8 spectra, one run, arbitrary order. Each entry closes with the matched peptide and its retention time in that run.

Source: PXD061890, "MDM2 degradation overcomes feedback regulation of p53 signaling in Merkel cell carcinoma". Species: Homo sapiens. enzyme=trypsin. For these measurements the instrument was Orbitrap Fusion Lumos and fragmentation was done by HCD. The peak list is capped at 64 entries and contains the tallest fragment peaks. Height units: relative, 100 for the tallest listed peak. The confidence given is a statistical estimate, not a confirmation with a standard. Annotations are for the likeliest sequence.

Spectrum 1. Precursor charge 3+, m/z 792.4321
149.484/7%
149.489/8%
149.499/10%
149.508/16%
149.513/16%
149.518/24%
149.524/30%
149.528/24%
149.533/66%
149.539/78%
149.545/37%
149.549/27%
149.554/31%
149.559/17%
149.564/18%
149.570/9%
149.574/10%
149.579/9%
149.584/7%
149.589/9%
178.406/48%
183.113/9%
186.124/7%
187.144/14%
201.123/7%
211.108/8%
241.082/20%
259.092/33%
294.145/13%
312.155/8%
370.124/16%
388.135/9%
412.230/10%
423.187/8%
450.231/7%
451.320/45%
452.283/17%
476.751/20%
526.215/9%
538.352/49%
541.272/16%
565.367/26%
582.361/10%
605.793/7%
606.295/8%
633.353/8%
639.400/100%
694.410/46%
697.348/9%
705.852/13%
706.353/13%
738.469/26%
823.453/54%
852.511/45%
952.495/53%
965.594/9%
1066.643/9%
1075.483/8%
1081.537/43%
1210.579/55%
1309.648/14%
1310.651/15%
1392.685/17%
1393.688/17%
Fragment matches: 451.320 -> y1 +K[TMTpro] | 538.352 -> y2 +S | 639.400 -> y3 +T | 738.469 -> y4 +V | 852.511 -> y5 +N | 965.594 -> y6 +I | 1066.643 -> y7 +T | 452.283 -> b1 +[TMTpro]-F | 565.367 -> b2 +L | 694.410 -> b3 +E | 823.453 -> b4 +E | 952.495 -> b5 +E | 1081.537 -> b6 +E | 1210.579 -> b7 +E | 1309.648 -> b8 +V | 1392.685 -> b9-18 | 183.113 -> internal-VT-18 | 201.123 -> internal-VT | 241.082 -> internal-EE-18 | 259.092 -> internal-EE | 370.124 -> internal-EEE-18 | 388.135 -> internal-EEE | 1310.651 -> b8 iso1 | 1393.688 -> b9-18 iso1
Peptide call: [TMTpro]-FLEEEEEVTINVTSK[TMTpro]
Conf.: 99%
Next best: n/a
RT: 72.7 min

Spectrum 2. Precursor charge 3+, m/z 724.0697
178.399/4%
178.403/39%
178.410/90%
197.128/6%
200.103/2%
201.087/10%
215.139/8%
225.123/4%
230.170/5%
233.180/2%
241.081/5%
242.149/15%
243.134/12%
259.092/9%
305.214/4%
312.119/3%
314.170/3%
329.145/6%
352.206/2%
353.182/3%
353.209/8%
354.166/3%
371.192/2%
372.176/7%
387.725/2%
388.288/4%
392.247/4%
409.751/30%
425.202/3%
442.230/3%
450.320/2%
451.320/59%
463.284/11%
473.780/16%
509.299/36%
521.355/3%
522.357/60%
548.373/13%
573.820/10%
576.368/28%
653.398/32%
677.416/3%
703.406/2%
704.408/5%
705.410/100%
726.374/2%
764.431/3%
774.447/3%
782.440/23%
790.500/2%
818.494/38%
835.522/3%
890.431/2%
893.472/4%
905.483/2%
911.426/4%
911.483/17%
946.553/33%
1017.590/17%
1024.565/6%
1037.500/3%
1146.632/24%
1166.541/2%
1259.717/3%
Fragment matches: 451.320 -> y1 +K[TMTpro] | 522.357 -> y2 +A | 653.398 -> y3 +M | 782.440 -> y4 +E | 911.483 -> y5 +E | 1024.565 -> y6 +L | 392.247 -> b1 +[TMTpro]-S | 463.284 -> b2 +A | 576.368 -> b3 +I | 705.410 -> b4 +E | 818.494 -> b5 +L | 946.553 -> b6 +Q | 1017.590 -> b7 +A | 1146.632 -> b8 +E | 1259.717 -> b9 +L | 764.431 -> y4-18 | 893.472 -> y5-18 | 548.373 -> a3 | 677.416 -> a4 | 790.500 -> a5 | 200.103 -> internal-QA | 201.087 -> internal-AE | 215.139 -> internal-IE-28 | 225.123 -> internal-IE-18 | 241.081 -> internal-EE-18 | 242.149 -> internal-LQ | 243.134 -> internal-IE | 259.092 -> internal-EE | 314.170 -> internal-AIE | 329.145 -> internal-QAE | 353.182 -> internal-ELQ-18 | 354.166 -> internal-ELE-18 | 371.192 -> internal-ELQ | 372.176 -> internal-ELE | 442.230 -> internal-ELQA | 305.214 -> cleaved tag
Peptide call: [TMTpro]-SAIELQAELEEMAK[TMTpro]
Conf.: 99%
Next best: n/a
RT: 80.5 min

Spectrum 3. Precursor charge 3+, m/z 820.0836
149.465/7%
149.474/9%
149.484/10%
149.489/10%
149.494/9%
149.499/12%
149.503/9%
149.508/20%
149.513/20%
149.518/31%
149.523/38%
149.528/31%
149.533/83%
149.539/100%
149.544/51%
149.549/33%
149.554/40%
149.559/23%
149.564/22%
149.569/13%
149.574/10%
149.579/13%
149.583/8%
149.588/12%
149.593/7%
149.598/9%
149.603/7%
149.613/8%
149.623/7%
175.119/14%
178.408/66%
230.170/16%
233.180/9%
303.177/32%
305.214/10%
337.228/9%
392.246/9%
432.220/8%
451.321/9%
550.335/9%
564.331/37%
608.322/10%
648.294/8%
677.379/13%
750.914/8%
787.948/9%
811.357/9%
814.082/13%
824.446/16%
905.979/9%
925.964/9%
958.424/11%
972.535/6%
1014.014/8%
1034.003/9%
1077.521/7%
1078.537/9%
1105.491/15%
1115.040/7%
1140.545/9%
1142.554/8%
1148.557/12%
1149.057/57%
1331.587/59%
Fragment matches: 175.119 -> y1 +R | 303.177 -> y2 +Q | 432.220 -> y3 +E | 648.294 -> y5 +SE | 811.357 -> y6 +Y | 958.424 -> y7 +F | 1105.491 -> y8 +F | 1331.587 -> y10 +PE | 925.964 -> y12^2 +SK[TMTpro] | 1034.003 -> y14^2 +SE | 392.246 -> b1 +[TMTpro]-S | 608.322 -> b3 +SE | 564.331 -> b5^2 +SK[TMTpro] | 677.379 -> b7^2 +PE | 750.914 -> b8^2 +F | 824.446 -> b9^2 +F | 905.979 -> b10^2 +Y | 1014.014 -> b12^2 +SE | 1078.537 -> b13^2 +E | 814.082 -> precursor-18^3 | 305.214 -> cleaved tag
Peptide call: [TMTpro]-SSESK[TMTpro]PEFFYSEEQR
Conf.: 99%
Next best: n/a
RT: 32.1 min

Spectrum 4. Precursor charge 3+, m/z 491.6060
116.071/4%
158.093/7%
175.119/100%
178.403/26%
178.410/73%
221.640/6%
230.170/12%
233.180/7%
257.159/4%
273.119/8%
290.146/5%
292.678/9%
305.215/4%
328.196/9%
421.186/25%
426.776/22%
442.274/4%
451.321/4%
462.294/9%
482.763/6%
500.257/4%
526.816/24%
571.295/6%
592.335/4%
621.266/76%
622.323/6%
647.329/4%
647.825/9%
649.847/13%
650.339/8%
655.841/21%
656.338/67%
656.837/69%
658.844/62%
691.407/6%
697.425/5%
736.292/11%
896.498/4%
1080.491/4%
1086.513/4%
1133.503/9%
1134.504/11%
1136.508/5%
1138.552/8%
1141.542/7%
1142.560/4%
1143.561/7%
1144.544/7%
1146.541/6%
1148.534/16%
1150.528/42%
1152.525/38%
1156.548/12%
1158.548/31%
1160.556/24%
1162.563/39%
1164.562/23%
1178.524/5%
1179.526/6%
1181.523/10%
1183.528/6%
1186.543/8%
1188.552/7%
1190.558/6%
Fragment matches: 175.119 -> y1 +R | 290.146 -> y2 +D | 421.186 -> y3 +M | 621.266 -> y5 +AE | 736.292 -> y6 +D | 426.776 -> b2^2 +[TMTpro]-K[TMTpro]D | 462.294 -> b3^2 +A | 526.816 -> b4^2 +E | 592.335 -> b5^2 +M | 649.847 -> b6^2 +D | 158.093 -> y1-17 | 273.119 -> y2-17 | 305.215 -> cleaved tag
Peptide call: [TMTpro]-K[TMTpro]DAEMDR
Conf.: 99%
Next best: n/a
RT: 9.5 min

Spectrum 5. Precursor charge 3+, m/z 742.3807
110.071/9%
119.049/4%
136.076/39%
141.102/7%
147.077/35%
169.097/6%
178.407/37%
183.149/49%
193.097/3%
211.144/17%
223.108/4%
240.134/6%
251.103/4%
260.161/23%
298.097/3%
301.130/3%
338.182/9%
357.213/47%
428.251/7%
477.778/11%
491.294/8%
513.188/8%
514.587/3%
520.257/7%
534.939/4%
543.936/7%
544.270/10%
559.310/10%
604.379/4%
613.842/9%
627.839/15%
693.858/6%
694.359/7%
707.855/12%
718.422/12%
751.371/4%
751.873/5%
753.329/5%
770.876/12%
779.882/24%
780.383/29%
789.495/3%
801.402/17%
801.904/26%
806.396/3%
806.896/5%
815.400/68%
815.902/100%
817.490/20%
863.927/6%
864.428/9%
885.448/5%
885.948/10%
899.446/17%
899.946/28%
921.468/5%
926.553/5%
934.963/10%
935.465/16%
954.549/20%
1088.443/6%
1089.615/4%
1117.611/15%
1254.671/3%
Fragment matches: 147.077 -> y1 +Q | 260.161 -> y2 +L | 357.213 -> y3 +P | 428.251 -> y4 +A | 491.294 -> b1 +[TMTpro]-W | 604.379 -> b2 +L | 718.422 -> b3 +N | 817.490 -> b4 +V | 954.549 -> b5 +H | 477.778 -> b5^2 | 1117.611 -> b6 +Y | 559.310 -> b6^2 | 1254.671 -> b7 +H | 627.839 -> b7^2 | 707.855 -> b8^2 +C[Carbamidomethyl] | 751.371 -> b9^2 +S | 779.882 -> b10^2 +G | 815.400 -> b11^2 +A | 863.927 -> b12^2 +P | 899.446 -> b13^2 +A | 934.963 -> b14^2 +A | 770.876 -> b10-18^2 | 806.396 -> b11-18^2 | 789.495 -> a4 | 926.553 -> a5 | 1089.615 -> a6 | 141.102 -> internal-AP-28 | 169.097 -> internal-AP | 183.149 -> internal-PL-28 | 211.144 -> internal-PL | 240.134 -> internal-APA | 298.097 -> internal-HC[Carbamidomethyl] | 301.130 -> internal-HY | 110.071 -> imm H | 136.076 -> imm Y | 751.873 -> b9^2 iso1 | 780.383 -> b10^2 iso1 | 806.896 -> b11-18^2 iso1 | 815.902 -> b11^2 iso1 | 864.428 -> b12^2 iso1 | 899.946 -> b13^2 iso1 | 935.465 -> b14^2 iso1
Peptide call: [TMTpro]-WLNVHYHC[Carbamidomethyl]SGAPAAPLQ
Conf.: 99%
Next best: n/a
RT: 45.4 min

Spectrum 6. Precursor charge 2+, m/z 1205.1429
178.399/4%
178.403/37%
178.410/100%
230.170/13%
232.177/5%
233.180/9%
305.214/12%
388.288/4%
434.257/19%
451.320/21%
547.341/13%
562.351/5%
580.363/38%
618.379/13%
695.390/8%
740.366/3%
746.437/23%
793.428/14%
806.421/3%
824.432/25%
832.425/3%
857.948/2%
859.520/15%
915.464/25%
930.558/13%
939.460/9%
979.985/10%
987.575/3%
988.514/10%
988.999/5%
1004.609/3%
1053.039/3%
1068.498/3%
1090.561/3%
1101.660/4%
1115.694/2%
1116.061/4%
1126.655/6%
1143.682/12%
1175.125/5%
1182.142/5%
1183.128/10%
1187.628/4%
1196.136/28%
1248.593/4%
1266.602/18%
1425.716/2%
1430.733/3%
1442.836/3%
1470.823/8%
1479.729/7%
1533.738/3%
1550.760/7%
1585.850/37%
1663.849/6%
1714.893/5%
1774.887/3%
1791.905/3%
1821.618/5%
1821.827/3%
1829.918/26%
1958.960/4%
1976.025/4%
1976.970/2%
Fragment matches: 451.320 -> y1 +K[TMTpro] | 580.363 -> y2 +E | 695.390 -> y3 +D | 824.432 -> y4 +E | 939.460 -> y5 +D | 1068.498 -> y6 +E | 1266.602 -> y8 +PT | 1479.729 -> y10 +GR | 740.366 -> y10^2 | 1550.760 -> y11 +A | 1663.849 -> y12 +I | 832.425 -> y12^2 | 1791.905 -> y13 +Q | 1976.025 -> y15 +LA | 988.514 -> y15^2 | 434.257 -> b1 +[TMTpro]-E | 547.341 -> b2 +L | 618.379 -> b3 +A | 746.437 -> b4 +Q | 859.520 -> b5 +I | 930.558 -> b6 +A | 987.575 -> b7 +G | 1143.682 -> b8 +R | 1470.823 -> b11 +PTE | 1585.850 -> b12 +D | 793.428 -> b12^2 | 1714.893 -> b13 +E | 857.948 -> b13^2 | 1829.918 -> b14 +D | 915.464 -> b14^2 | 1958.960 -> b15 +E | 979.985 -> b15^2 | 562.351 -> y2-18 | 806.421 -> y4-18 | 1248.593 -> y8-18 | 1533.738 -> y11-17 | 1774.887 -> y13-17 | 1126.655 -> b8-17 | 1442.836 -> a11 | 1196.136 -> precursor-18^2 | 305.214 -> cleaved tag
Peptide call: [TMTpro]-ELAQIAGRPTEDEDEK[TMTpro]
Conf.: 99%
Next best: n/a
RT: 28.7 min

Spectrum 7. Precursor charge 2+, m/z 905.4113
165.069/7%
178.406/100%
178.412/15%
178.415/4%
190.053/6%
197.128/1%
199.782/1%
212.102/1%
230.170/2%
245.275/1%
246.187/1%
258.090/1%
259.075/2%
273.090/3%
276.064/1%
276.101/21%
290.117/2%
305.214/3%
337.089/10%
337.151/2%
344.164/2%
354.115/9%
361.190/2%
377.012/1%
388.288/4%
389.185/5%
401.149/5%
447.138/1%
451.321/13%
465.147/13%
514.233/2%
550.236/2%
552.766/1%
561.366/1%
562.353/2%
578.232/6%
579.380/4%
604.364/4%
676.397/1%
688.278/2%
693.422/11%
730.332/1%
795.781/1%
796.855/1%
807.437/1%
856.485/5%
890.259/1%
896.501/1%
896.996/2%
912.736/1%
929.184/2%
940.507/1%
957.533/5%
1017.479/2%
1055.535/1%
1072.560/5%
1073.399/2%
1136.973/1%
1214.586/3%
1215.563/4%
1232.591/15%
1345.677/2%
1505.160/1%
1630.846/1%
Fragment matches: 451.321 -> y1 +K[TMTpro] | 579.380 -> y2 +Q | 693.422 -> y3 +N | 856.485 -> y4 +Y | 957.533 -> y5 +T | 1072.560 -> y6 +D | 1232.591 -> y7 +C[Carbamidomethyl] | 1345.677 -> y8 +I | 190.053 -> b1 +[Acetyl]-M[Oxidation] | 337.089 -> b2 +M[Oxidation] | 465.147 -> b3 +Q | 578.232 -> b4 +I | 561.366 -> y2-18 | 562.353 -> y2-17 | 676.397 -> y3-17 | 940.507 -> y5-17 | 1055.535 -> y6-17 | 1214.586 -> y7-18 | 1215.563 -> y7-17 | 273.090 -> b2-64 | 401.149 -> b3-64 | 447.138 -> b3-18 | 514.233 -> b4-64 | 550.236 -> a4 | 389.185 -> internal-M[Oxidation]QI | 305.214 -> cleaved tag
Peptide call: [Acetyl]-M[Oxidation]M[Oxidation]QIC[Carbamidomethyl]DTYNQK[TMTpro]
Conf.: 99%
Next best: n/a
RT: 17.0 min

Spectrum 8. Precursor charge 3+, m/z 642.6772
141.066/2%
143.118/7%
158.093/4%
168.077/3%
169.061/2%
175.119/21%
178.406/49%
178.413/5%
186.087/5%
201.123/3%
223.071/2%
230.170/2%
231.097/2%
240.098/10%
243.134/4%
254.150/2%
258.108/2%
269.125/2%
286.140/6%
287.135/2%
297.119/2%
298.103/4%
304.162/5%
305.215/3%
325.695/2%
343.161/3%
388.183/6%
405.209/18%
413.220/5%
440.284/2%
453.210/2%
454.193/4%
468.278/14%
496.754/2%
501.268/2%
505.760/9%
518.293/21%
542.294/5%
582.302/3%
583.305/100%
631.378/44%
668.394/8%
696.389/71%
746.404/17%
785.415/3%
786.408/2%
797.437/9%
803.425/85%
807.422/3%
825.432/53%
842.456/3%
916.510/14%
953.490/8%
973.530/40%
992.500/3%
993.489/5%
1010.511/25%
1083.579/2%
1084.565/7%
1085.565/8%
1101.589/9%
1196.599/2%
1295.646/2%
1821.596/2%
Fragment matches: 175.119 -> y1 +R | 304.162 -> y2 +E | 405.209 -> y3 +T | 518.293 -> y4 +L | 631.378 -> y5 +L | 746.404 -> y6 +D | 803.425 -> y7 +G | 916.510 -> y8 +L | 973.530 -> y9 +G | 1101.589 -> y10 +Q | 468.278 -> b1 +[TMTpro]-Y | 583.305 -> b2 +D | 696.389 -> b3 +L | 825.432 -> b4 +E | 953.490 -> b5 +Q | 1010.511 -> b6 +G | 1295.646 -> b9 +LGD | 158.093 -> y1-17 | 287.135 -> y2-17 | 388.183 -> y3-17 | 501.268 -> y4-17 | 785.415 -> y7-18 | 1083.579 -> y10-18 | 1084.565 -> y10-17 | 542.294 -> y10-18^2 | 807.422 -> b4-18 | 992.500 -> b6-18 | 993.489 -> b6-17 | 440.284 -> a1 | 668.394 -> a3 | 797.437 -> a4 | 186.087 -> internal-QG | 231.097 -> internal-TE | 240.098 -> internal-EQ-18 | 243.134 -> internal-LE | 258.108 -> internal-EQ | 286.140 -> internal-LGD | 343.161 -> internal-GLGD | 305.215 -> cleaved tag | 1085.565 -> y10-17 iso1
Peptide call: [TMTpro]-YDLEQGLGDLLTER
Conf.: 99%
Next best: n/a
RT: 81.7 min